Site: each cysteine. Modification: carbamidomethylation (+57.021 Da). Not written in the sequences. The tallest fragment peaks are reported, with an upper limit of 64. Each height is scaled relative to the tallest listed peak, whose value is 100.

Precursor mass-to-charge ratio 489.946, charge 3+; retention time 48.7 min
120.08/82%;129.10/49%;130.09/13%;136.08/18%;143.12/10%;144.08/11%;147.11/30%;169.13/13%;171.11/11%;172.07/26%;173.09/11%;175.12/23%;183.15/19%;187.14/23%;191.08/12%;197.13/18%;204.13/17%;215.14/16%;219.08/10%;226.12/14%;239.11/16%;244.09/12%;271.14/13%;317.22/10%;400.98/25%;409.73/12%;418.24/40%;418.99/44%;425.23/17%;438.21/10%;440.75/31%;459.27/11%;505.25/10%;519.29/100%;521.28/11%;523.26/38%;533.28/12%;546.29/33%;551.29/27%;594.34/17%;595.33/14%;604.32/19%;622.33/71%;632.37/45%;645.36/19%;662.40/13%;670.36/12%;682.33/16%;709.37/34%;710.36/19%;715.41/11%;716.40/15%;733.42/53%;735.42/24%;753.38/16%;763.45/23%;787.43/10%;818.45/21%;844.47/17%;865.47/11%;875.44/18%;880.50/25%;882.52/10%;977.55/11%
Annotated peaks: y1 at 175.12, b2 at 239.11, b9-H2O++ at 409.73, y4 at 418.24, b6-H2O at 505.25, y5 at 519.29, b6 at 523.26, a7 at 594.34, b7-H2O at 604.32, b7 at 622.33, y6 at 632.37, y7-H2O at 715.41, y7-NH3 at 716.40, y7 at 733.42, b8 at 735.42, b9-H2O at 818.45
Shortlist:
#1 HTVAGGVLTLTSVGR (confidence 99%)
Molecular formula: C63H110N20O20
Calculated monoisotopic mass: 1466.8205 Da
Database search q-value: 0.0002
Protein: Ig-like domain-containing protein (LOC127354607, A0A8C4IK33)
Protein positions: 250-264
Protein's organism: Dicentrarchus labrax
Neutral mass: 1466.816 Da
Order not fixed by the main ion series: H1-T2, V3-G6, S12-G14
Probable co-eluting peptide: AHGATIMAAVGDAVGK [z=3] - y1 at 147.11, y2 at 204.13, b5 at 438.21, y6 at 546.29, b6 at 551.29, y7 at 645.36, b7 at 682.33, b8 at 753.38, y9 at 787.43

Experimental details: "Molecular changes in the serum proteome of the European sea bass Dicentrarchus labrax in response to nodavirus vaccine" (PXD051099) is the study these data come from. The analysed material came from Dicentrarchus labrax. Digestion enzyme: trypsin. The peptides were measured on Orbitrap Exploris 480.